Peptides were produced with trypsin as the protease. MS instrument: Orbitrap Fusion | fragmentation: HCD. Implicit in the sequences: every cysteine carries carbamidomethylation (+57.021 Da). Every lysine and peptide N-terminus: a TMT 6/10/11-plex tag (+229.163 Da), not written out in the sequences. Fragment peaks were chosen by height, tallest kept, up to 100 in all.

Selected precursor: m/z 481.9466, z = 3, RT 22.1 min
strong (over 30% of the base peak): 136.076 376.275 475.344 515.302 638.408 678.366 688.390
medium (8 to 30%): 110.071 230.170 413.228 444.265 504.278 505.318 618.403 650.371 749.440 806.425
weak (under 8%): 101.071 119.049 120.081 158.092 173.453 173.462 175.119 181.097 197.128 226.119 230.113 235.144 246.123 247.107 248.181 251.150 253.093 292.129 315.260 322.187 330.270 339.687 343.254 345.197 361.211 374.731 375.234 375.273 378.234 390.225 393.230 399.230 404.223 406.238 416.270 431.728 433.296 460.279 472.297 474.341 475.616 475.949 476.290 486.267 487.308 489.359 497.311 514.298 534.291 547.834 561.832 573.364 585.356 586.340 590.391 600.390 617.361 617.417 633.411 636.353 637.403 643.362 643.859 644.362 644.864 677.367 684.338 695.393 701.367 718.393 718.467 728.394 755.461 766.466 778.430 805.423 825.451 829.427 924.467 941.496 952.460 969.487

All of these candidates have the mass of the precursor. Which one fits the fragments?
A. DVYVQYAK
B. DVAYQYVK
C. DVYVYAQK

B, that is, DVAYQYVK.

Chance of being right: 0.99
Peak labels: 101.07 imm. Q; 136.08 imm. Y; 230.17 whole tag; 292.13 internal-YQ; 345.20 b1; 376.28 y1; 416.27 a2; 444.27 b2; 475.34 y2; 487.31 a3; 515.30 b3; 638.41 y3; 650.37 a4; 678.37 b4; 749.44 y4-NH3; 766.47 y4; 778.43 a5; 806.43 b5; 941.50 a6; 952.46 b6-NH3; 969.49 b6